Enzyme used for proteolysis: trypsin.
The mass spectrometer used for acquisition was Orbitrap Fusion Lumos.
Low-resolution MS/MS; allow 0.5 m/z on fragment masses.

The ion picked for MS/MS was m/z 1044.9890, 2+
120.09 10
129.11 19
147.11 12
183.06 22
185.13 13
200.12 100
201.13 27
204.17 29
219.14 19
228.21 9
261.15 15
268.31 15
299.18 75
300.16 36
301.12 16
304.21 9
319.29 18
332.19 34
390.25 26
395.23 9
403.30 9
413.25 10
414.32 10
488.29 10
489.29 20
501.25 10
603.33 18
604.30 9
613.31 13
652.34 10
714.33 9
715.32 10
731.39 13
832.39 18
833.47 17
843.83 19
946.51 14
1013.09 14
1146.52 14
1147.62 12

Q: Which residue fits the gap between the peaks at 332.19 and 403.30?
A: The spacing comes out at 71.11. That corresponds to alanine (A), residue mass 71.04.

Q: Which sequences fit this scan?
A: {"M[Oxidation]ALAPC[Carbamidomethyl]HAFFQFYVADGK": "confident, 99%"}

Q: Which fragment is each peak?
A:
147.11: y1
204.17: y2
319.29: y3
390.25: y4
489.29: y5
652.34: y6
715.32: y12++
843.83: y14++
219.14: b2
332.19: b3
403.30: b4
129.11: y1-H2O
304.21: a3

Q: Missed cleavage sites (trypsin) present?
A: No missed cleavages.